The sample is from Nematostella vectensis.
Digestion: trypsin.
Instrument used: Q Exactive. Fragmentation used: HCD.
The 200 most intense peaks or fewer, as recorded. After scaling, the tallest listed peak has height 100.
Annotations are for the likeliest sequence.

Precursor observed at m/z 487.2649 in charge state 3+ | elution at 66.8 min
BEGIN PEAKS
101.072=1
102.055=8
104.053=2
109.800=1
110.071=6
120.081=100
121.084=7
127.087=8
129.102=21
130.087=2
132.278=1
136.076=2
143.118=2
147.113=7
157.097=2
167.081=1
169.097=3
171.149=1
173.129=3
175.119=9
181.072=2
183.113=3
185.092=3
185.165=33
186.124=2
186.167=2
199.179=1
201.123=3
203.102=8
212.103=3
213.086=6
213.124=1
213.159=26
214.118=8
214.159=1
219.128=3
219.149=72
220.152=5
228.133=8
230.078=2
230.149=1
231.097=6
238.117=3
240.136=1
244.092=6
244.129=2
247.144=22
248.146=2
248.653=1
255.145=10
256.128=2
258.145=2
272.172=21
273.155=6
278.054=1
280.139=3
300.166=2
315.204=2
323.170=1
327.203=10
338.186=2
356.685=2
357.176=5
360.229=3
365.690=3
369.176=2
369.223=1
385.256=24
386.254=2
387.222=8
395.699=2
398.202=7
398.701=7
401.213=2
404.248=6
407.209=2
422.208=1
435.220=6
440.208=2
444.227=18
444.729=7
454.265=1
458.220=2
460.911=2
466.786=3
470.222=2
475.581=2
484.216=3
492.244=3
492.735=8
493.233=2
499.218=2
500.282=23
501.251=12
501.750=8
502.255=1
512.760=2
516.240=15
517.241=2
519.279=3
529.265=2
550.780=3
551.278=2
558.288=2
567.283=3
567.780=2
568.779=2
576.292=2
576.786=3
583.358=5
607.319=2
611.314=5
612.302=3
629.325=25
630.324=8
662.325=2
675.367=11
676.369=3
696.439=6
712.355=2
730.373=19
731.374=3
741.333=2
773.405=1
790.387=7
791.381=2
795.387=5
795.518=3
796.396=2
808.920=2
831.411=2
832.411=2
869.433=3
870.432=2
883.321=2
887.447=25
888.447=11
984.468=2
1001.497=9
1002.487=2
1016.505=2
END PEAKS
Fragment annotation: y_1+ +K = 147.113 | y_3+ +KE = 404.248 | y_4+ +D = 519.279 | y_6+ +GV = 675.367 | y_6++ = 338.186 | y_7+ +D = 790.387 | y_7++ = 395.699 | y_8+ +P = 887.447 | y_8++ = 444.227 | y_9+ +N = 1001.497 | y_9++ = 501.251 | y_10++ +V = 550.780 | y_11++ +L = 607.319 | b_2+ +FV = 247.144 | b_3+ +L = 360.229 | y_1-H2O+ = 129.102 | y_1-NH3+ = 130.087 | y_2-H2O+ = 258.145 | y_3-NH3+ = 387.222 | y_8-H2O+ = 869.433 | y_8-H2O++ = 435.220 | y_9-NH3+ = 984.468 | y_9-H2O++ = 492.244 | y_9-NH3++ = 492.735 | a_2+ = 219.149 | int(GV) = 157.097 | int(PD-CO) = 185.092 | int(VL-CO) = 185.165 | int(VN-CO) = 186.124 | int(NP) = 212.103 | int(PD) = 213.086 | int(VL) = 213.159 | int(VN) = 214.118 | int(DK) = 244.129 | int(LVN) = 327.203 | int(PDGV) = 369.176 | int(PDGVDK) = 612.302 | imm. E = 102.055 | imm. F = 120.081 | imm. F M+1 = 121.084 | int(VL-CO) M+1 = 186.167 | a_2+ M+1 = 220.152 | b_2+ M+1 = 248.146 | y_8++ M+1 = 444.729 | y_9-NH3++ M+1 = 493.233 | y_9++ M+1 = 501.750 | y_9++ M+2 = 502.255 | y_10++ M+1 = 551.278 | y_6+ M+1 = 676.369 | y_8-H2O+ M+1 = 870.432 | y_8+ M+1 = 888.447
ID: FVLVNPDGVDKEK
Estimated confidence: 0.99
Mods: none
Calculated monoisotopic mass: 1458.7718 Da
Precursor mass error: +0.7 ppm
Intensity explained: 58%
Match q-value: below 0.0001
Stretches of unproven order: F1-V2, G8-V9, K11-E12